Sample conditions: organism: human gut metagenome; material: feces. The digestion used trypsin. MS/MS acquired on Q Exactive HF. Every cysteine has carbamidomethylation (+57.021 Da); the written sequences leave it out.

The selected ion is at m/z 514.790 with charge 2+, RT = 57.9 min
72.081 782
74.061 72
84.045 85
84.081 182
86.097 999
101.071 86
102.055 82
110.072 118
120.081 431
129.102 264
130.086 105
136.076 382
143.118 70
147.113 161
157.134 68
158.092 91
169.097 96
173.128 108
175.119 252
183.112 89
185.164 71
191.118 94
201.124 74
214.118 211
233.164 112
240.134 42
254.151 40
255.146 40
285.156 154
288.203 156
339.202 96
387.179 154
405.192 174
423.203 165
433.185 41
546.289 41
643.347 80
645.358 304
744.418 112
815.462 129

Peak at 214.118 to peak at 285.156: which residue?
Gap: 71.038 | Match: alanine (A) | Residue mass: 71.037

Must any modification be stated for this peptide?
No modification to report.

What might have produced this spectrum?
{"VNAVVEELR": "99%"}

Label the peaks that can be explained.
175.119 y1, 288.203 y2, 546.289 y4, 645.358 y5, 744.418 y6, 815.462 y7, 214.118 b2, 285.156 b3, 158.092 y1-NH3, 72.081 V immonium, 84.045 E-H2O immonium, 86.097 L/I immonium, 102.055 E immonium

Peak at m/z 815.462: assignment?
m/z 815.462 is y7: the last 7 residues (AVVEELR), charge 1+.

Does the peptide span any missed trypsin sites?
No missed cleavages.

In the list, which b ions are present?
b2 and b3.